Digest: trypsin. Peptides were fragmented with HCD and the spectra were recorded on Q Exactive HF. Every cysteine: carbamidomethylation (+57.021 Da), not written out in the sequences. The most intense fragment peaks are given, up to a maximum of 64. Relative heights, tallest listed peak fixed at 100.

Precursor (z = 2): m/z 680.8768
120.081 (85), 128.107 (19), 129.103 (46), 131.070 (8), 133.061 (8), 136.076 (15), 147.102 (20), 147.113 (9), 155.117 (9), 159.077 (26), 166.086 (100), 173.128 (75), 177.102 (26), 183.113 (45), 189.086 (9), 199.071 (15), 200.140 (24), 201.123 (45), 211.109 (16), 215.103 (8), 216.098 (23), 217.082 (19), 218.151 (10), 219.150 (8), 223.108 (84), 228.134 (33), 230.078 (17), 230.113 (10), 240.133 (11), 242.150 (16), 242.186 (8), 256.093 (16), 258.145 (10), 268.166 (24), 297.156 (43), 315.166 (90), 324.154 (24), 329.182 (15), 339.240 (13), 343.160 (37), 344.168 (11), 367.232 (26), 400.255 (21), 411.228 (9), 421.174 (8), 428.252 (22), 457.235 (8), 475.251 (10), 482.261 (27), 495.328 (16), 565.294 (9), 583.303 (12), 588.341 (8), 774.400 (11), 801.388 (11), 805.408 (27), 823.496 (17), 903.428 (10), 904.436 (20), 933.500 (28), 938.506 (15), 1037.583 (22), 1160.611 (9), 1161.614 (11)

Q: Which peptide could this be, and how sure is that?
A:
  VTNIKPGLVDTGF 99%

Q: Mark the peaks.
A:
120.081  imm. F
159.077  int. TG
166.086  y1
173.128  a2
183.113  b2-H2O
189.086  int. DT-CO
199.071  int. DT-H2O
200.140  int. NI-CO
201.123  b2
215.103  int. VD
216.098  int. TN
217.082  int. DT
223.108  y2
228.134  int. NI
242.186  int. IK
268.166  int. PGL
297.156  b3-H2O
315.166  b3
324.154  y3
329.182  int. TNI
339.240  int. IKP
367.232  int. PGLV
400.255  a4
411.228  b4-NH3
421.174  y4-H2O
428.252  b4
482.261  int. PGLVD
583.303  int. PGLVDT
805.408  y8
823.496  b8
933.500  y9
1037.583  b10
1160.611  y11
1161.614  y11 iso1

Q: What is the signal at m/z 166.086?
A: The peak at m/z 166.086 comes from y1, that is, the last residue (F), charge 1+.

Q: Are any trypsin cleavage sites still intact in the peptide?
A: The peptide contains none.

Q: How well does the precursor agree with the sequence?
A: Error in ppm: -0.6 (calculated m/z 680.8772).